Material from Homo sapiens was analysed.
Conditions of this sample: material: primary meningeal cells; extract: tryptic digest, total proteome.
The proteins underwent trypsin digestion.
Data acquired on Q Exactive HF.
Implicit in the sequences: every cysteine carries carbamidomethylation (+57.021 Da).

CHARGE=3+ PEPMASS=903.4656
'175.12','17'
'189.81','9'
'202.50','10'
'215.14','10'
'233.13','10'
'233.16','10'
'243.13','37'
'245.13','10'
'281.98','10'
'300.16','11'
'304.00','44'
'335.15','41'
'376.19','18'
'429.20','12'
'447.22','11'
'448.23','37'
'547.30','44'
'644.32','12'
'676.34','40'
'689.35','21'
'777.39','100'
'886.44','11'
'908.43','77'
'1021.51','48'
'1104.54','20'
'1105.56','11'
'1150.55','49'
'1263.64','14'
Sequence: FLDALELSQSPMLLELMTEVLCR
Reliability: confident
Mods: only the fixed ones; Elemental formula: C119H198N28O37S3; Calculated monoisotopic mass: 2707.3635 Da; Precursor mass error: +4.2 ppm; Cleavages seen: 14 of 22; Source protein: DNA-dependent protein kinase catalytic subunit (PRKDC, P78527); Residues: 1746-1768; Taxon: Homo sapiens; Neutral mass: 2707.375 Da; Order not shown by the fragments: F1-D3, L5-E6, L7-S10, P11-L13
What each peak is: 175.12 y1; 215.14 int. LE-CO; 233.16 a2; 243.13 int. LE; 245.13 int. ML; 300.16 int. LDA; 335.15 y2; 376.19 b3; 447.22 b4; 448.23 y3; 547.30 y4; 676.34 y5; 689.35 b6; 777.39 y6; 908.43 y7; 1021.51 y8; 1104.54 b10; 1150.55 y9; 1263.64 y10